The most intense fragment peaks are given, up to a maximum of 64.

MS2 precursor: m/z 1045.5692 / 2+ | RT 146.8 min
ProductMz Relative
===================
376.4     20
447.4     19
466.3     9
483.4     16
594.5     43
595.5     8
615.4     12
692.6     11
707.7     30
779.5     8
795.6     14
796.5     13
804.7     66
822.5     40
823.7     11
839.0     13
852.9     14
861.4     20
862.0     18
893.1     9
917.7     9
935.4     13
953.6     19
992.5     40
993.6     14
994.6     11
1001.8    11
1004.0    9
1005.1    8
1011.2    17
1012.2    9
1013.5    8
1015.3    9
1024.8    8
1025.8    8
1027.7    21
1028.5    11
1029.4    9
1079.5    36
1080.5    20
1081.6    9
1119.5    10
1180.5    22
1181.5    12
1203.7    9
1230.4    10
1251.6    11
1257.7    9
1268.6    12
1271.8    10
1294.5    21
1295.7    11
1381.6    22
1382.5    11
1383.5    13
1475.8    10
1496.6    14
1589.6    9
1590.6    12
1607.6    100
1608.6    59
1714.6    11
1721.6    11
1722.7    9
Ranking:
1. LAALNPESNTSGLDIFAK(tmt) [99%]
Theoretical neutral mass: 2089.1258 Da
Intensity explained: 61%
Cleavages seen: 14 of 17
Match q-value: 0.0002
Neutral mass: 2089.124 Da
Identified fragments: 447.4 (y2), 466.3 (b5-NH3), 594.5 (y3), 595.5 (y3 isotope), 804.7 (y13++), 822.5 (y5), 823.7 (y5 isotope), 861.4 (y14++), 935.4 (y6), 953.6 (y16++), 992.5 (y7), 993.6 (y7 isotope), 1079.5 (y8), 1180.5 (y9), 1181.5 (y9 isotope), 1251.6 (b13-NH3), 1268.6 (b13), 1294.5 (y10), 1295.7 (y10 isotope), 1381.6 (y11), 1382.5 (y11 isotope), 1383.5 (b14), 1496.6 (b15), 1607.6 (y13), 1608.6 (y13 isotope), 1714.6 (b17), 1721.6 (y14), 1722.7 (y14 isotope)

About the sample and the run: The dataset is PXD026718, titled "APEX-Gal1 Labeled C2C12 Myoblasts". Sample origin: Mus musculus. Experimental condition: strain: C2C12; material: myoblast cells; treatment: APEX-galectin-1 proximity labeling; extract: streptavidin enrichment of biotinylated proteins. Digested with trypsin. For these measurements the instrument was Orbitrap Fusion and fragmentation was done by CID. Fragment tolerance: 0.5 m/z.